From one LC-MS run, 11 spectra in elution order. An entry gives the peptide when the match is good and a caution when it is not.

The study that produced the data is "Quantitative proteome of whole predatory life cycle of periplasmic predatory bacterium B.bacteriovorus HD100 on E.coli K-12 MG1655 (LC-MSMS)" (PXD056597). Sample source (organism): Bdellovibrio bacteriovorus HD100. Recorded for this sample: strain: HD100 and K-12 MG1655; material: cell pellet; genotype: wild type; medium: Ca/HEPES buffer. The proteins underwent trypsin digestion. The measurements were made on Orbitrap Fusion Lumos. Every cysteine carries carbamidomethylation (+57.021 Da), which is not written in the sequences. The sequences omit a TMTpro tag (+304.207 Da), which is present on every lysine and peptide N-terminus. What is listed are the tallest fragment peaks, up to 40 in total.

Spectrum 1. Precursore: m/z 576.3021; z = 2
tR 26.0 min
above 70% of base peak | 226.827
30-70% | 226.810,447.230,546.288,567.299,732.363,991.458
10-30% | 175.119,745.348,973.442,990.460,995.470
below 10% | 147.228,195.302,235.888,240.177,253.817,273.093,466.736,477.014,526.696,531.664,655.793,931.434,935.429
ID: not identified

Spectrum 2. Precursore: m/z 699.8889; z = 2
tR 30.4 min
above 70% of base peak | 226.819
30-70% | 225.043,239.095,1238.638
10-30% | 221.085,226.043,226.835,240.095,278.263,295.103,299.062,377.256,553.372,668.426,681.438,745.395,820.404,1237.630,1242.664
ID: no reliable match

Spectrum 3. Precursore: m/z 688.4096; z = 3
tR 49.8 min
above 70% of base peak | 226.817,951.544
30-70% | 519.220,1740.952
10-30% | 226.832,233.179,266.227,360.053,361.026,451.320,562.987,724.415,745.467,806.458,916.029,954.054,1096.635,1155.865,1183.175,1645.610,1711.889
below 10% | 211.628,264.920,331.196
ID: unassigned

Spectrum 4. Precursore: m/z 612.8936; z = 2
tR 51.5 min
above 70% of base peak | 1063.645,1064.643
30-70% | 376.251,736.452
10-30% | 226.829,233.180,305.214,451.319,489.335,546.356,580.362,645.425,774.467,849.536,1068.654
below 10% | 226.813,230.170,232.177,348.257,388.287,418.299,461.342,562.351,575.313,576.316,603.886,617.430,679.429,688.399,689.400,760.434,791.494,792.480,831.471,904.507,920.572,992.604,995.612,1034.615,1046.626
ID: no confident match

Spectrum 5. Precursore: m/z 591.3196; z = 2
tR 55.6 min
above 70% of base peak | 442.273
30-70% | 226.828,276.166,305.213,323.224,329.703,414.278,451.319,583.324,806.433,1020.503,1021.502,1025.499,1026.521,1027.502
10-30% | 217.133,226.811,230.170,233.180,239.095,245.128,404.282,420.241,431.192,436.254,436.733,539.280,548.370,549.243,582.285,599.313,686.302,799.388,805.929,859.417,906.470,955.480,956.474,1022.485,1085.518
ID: MFPPETR (30%)
Peak labels:
y2: 276.166
b2: 583.324
whole tag: 305.213
b1: 436.254
y5-NH3: 582.285
y5: 599.313
b5: 906.470
Looks chimeric with: HPFEGVLHNMER [z=3] - y4 549.243, y5 686.302, y6 799.388, y8 955.480

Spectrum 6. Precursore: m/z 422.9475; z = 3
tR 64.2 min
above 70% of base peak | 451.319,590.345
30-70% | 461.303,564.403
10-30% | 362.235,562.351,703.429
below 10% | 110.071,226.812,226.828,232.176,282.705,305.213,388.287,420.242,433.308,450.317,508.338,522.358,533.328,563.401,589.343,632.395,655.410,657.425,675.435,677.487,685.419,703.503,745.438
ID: no confident match

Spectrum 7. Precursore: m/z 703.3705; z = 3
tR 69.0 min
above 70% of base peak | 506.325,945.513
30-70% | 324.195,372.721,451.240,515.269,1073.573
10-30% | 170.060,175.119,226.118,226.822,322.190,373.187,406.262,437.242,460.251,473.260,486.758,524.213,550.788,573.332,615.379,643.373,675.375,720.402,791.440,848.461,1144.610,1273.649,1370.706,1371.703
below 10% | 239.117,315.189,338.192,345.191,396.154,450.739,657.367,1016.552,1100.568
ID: unknown

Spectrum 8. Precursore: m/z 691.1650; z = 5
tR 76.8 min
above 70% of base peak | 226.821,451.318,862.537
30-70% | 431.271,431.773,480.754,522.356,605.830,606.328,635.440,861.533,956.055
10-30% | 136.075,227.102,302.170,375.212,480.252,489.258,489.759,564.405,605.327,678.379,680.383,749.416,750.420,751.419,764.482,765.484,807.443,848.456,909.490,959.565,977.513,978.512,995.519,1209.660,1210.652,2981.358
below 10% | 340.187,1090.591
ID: not identified
Some peaks fit a peptide that may have been co-isolated: MLEAGTSITPELAK [z=3] - y1 451.318, y2 522.356, y3 635.440, b3 678.379, b4 749.416, y4 764.482, y5 861.533

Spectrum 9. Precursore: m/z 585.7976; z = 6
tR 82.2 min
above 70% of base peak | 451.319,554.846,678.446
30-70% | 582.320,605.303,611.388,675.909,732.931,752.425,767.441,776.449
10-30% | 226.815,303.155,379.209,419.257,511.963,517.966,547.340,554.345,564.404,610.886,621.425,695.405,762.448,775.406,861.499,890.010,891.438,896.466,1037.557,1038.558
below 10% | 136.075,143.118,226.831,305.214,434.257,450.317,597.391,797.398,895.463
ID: unidentified
Some peaks fit a peptide that may have been co-isolated: NYLGIDGIPEFGR [z=3] - y3 379.209, b2 582.320, y5 605.303, b3 695.405, b4 752.425, y7 775.406, b7 1037.557

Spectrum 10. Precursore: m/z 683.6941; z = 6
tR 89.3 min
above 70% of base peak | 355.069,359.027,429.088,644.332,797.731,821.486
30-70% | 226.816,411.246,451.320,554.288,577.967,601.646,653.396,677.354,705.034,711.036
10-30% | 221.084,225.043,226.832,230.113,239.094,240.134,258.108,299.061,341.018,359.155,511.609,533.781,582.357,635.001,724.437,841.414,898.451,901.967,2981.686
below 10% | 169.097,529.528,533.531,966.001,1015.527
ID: AGGDHGNKGEEAAQVTMEMIGLTQEIPAAMK (90%)
Bonds covered: 13 of 30 | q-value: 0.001 | Protein match: 6,7-dimethyl-8-ribityllumazine synthase (ribH, P61720) | Position in protein: 116-146
Peak labels:
b14 3+: 644.332
b18 3+: 797.731
y5: 821.486
y1: 451.320
b13 3+: 601.646
b15 3+: 677.354
b12 3+: 577.967
b16 3+: 711.036
y3: 653.396
y5 2+: 411.246
b11 3+: 554.288
y2: 582.357
b19 3+: 841.414
y4: 724.437
int PAA: 240.134
b13 2+: 901.967
int TQE: 359.155
int TQ: 230.113
int QE: 258.108
b14 2+: 966.001
b15 2+: 1015.527
int PA: 169.097

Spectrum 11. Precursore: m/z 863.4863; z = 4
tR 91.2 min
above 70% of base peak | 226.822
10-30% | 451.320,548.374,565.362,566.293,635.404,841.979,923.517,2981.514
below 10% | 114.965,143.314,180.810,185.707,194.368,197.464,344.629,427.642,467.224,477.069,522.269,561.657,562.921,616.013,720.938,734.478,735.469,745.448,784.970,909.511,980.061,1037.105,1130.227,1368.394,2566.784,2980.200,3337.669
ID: ELAKEFLENYLLTDEGLEAVNK (90%)
Bonds covered: 7 of 21 | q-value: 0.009 | Protein match: Maltose/maltodextrin-binding periplasmic protein (malE, P0AEX9) | Position in protein: 300-321
Peak labels:
b9 2+: 841.979
y2: 565.362
y1: 451.320
b10 2+: 923.517
y4: 735.469
b11 2+: 980.061
b8 2+: 784.970